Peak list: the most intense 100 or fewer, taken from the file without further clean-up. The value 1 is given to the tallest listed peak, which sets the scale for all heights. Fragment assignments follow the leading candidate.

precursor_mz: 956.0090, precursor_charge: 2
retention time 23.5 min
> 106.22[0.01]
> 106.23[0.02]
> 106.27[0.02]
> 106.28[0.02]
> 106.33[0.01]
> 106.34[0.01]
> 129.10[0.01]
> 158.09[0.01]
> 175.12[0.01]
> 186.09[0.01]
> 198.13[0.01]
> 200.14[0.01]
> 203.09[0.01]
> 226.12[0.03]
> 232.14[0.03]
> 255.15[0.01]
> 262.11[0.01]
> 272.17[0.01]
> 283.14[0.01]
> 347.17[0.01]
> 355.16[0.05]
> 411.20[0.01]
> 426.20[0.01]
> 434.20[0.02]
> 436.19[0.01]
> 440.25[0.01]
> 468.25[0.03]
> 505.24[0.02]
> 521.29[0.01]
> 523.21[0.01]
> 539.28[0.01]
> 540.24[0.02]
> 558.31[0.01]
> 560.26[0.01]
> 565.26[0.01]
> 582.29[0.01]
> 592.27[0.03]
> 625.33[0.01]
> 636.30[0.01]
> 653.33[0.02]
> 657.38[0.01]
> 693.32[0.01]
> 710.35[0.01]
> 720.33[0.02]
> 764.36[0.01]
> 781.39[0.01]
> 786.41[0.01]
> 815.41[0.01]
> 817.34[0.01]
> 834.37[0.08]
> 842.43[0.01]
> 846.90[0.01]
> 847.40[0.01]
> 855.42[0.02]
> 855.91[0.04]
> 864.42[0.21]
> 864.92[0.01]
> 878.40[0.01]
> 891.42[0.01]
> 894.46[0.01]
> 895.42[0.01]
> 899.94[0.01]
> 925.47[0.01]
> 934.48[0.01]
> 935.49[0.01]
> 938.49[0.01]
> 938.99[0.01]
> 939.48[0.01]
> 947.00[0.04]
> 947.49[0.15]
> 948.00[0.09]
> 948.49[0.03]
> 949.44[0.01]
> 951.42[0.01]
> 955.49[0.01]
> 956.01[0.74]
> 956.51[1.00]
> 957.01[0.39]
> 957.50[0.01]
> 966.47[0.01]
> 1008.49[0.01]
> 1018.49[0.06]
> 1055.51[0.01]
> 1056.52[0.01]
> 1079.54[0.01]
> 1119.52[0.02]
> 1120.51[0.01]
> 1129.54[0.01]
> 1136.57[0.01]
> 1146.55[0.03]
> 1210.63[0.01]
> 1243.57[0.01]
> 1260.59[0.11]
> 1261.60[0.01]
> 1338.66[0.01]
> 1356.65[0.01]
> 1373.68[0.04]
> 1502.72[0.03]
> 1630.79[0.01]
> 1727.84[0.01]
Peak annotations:
175.12,y1 +R
272.17,y2 +P
558.31,y5 +ASQ
657.38,y6 +V
786.41,y7 +E
521.29,y9(2+) +VR
842.43,y15(2+)
158.09,y1-NH3
255.15,y2-NH3
925.47,y8-NH3
1210.63,y11-NH3
1338.66,y12-NH3
426.20,b4-NH3
539.28,b5-NH3
200.14,a2
947.00,parent-H2O(2+)
947.49,parent-NH3(2+)
956.01,parent(2+)
948.00,parent-NH3(2+) 13C
948.49,parent-NH3(2+) 13C2
956.51,parent(2+) 13C
957.01,parent(2+) 13C2
957.50,parent(2+) 13C3
Possible sequences:
1. QVSQLQGEVREVASQPR	0.90
Modified residues: none
Elemental formula: C79H135N27O28
Theoretical neutral mass: 1909.9970 Da
Precursor mass error: +3.4 ppm
Intensity explained: 66%
Cleavages seen: 7 of 16
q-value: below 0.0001
Protein match: Uncharacterized protein (Amuc_1426, B2UKX5)
Residues: 213-229
Neutral mass: 1910.003 Da
Further peaks fit a co-eluting peptide: NAPQEINQAINQSASDGR/2 at m/z 956.96, with b2 186.09, y2 232.14, b3 283.14, y3 347.17, b4 411.20, y4 434.20, y5 505.24, b5 540.24, y6 592.27, b6 653.33, y7 720.33, y8 834.37, b8 895.42, b9 966.47, y10 1018.49, b10 1079.54, y11 1146.55, y12 1260.59, y13 1373.68, y14 1502.72, y16 1727.84

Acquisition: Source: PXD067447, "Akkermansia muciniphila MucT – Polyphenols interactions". Organism(s): Akkermansia muciniphila ATCC BAA-835. Sample conditions: strain: MucT (ATCC BAA-835); material: cells; medium: basal medium; treatment: vehicle control; time: 21 h. The sample was digested using trypsin. Mass spectrometer: Orbitrap Exploris 480. Fragmentation method: HCD.